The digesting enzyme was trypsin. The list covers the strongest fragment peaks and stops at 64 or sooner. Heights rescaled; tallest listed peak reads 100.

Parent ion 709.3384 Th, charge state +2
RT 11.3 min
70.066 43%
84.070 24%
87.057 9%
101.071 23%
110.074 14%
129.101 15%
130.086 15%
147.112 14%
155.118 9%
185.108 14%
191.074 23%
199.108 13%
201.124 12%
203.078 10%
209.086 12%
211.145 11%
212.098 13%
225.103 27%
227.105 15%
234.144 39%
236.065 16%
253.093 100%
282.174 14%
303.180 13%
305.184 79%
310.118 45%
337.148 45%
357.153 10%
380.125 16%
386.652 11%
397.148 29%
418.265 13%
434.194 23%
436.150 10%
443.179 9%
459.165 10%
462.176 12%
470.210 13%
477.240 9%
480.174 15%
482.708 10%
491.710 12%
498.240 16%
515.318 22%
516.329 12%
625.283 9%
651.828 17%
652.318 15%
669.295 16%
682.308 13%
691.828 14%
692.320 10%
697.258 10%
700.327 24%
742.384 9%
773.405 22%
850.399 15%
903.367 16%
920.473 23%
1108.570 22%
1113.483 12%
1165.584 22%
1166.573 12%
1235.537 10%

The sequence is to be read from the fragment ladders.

Since the precursor at m/z 709.3384 has charge 2+, its neutral mass is 1416.662 Da.

Starting from water plus a proton (19.018), the y series reads from the C-terminus:
y1 147.112: +128.094 = K
y2 234.144: +87.032 = S
y3 305.184: +71.040 = A
y4 418.265: +113.081 = L/I
y5 515.318: +97.053 = P
y(n) 773.405: +258.087 = a mass that would fit E + E
y(n) 920.473: +147.068 = F
y(n) 1108.570: +188.097 = a mass that would fit S + T
y(n) 1165.584: +57.014 = G
From the last y ion up to MH+: 252.09 = a mass that would fit D + H

b series, read from the N-terminus, starting from a proton (1.007):
b2 253.093: +252.086 = a mass that would fit D + H
b3 310.118: +57.025 = G
b4 397.148: +87.030 = S
b(n) 903.367: +506.219 = a stretch of undetermined residues

Across the two ladders, b 397.148 to the complement of y 920.473: 101.06 = T

Combined: [252.086 Da]GSTF[258.087 Da]PLASK. These steps give only the mass of each gap. L = Leu or Ile.

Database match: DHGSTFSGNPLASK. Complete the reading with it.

DH accounts for the 252.086 gap (calc. 252.086).
SGN accounts for the 258.087 gap (calc. 258.096).
Peptide mass: 1416.663 Da (calculated).

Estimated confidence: confident
Annotation:
147.112	y1
234.144	y2
305.184	y3
418.265	y4
515.318	y5
773.405	y8
920.473	y9
1108.570	y11
1165.584	y12
651.828	y13++
253.093	b2
310.118	b3
397.148	b4
903.367	b9
1113.483	b11
129.101	y1-H2O
130.086	y1-NH3
480.174	b5-H2O
443.179	b9-H2O++
491.710	b10-H2O++
225.103	a2
700.327	parent-H2O++
211.145	int(PL)
212.098	int(NP)
70.066	immonium P
87.057	immonium N
110.074	immonium H
516.329	y5 M+1
1166.573	y12 M+1